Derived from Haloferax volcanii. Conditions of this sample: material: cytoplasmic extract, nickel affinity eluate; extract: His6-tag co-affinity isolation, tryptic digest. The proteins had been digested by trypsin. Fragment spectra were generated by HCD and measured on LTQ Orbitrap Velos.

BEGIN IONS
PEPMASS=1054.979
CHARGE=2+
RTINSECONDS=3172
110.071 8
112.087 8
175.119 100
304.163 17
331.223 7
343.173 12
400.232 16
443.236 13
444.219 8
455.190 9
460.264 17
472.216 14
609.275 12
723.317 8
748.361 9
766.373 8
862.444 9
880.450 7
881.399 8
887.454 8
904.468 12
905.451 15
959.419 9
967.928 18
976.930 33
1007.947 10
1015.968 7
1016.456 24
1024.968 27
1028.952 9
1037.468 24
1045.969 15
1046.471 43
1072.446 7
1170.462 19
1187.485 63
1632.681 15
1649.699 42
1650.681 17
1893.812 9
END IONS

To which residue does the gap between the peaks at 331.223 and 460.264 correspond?
They sit 129.041 apart, and that matches glutamate (E) (residue mass 129.043).

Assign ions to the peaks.
175.12 is y(1), 331.22 is y(2), 460.26 is y(3), 976.93 is y(15)++, 343.17 is b(3), 472.22 is b(4), 609.28 is b(5), 723.32 is b(6), 1187.49 is b(9), 1649.70 is b(13), 967.93 is b(15)++, 443.24 is y(3)-NH3, 904.47 is y(7)-H2O, 905.45 is y(7)-NH3, 455.19 is b(4)-NH3, 1170.46 is b(9)-NH3, 1632.68 is b(13)-NH3, 959.42 is b(15)-NH3++, 444.22 is a(4), 1045.97 is p-H2O++, 1046.47 is p-NH3++, 110.07 is H immonium, 112.09 is R-NH3 immonium

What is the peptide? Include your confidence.
RGEEHNWYDLSFDERR
ID confidence: 99%

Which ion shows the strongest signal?
The ion at m/z 175.119 is y(1), corresponding to the last residue (R), charge 1+.